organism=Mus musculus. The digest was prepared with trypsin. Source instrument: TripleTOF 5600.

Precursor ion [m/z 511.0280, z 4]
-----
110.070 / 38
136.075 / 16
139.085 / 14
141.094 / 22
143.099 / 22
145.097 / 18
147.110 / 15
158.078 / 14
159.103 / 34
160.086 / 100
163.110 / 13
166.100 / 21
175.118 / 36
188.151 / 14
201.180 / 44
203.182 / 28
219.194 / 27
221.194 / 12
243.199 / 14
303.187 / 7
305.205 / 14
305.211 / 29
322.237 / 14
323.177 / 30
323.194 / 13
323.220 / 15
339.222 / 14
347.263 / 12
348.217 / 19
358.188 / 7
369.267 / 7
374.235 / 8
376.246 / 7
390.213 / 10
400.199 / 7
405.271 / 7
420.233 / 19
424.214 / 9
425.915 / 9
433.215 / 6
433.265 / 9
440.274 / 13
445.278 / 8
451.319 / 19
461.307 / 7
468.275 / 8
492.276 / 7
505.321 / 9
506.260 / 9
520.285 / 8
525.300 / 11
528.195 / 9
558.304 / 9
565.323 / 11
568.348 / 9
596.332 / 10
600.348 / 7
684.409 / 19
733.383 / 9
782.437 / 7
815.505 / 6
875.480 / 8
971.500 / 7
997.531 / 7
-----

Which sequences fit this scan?
1. (itraq8)-YGAHNYHPLPVALER	99%

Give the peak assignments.
175.118: y1, 684.409: y6, 468.275: b1, 525.300: b2, 596.332: b3, 733.383: b4, 424.214: b5++, 440.274: a1, 568.348: a3, 110.070: Imm-H, 136.075: Imm-Y, 305.211: cleaved tag

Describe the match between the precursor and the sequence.
Calculated m/z 511.0285 implies an error of -0.9 ppm.

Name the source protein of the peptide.
Ornithine aminotransferase, mitochondrial (Oat, P29758), residues 50 to 64.

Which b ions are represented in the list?
b1, b2, b3, b4 and b5.

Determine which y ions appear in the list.
y1 and y6.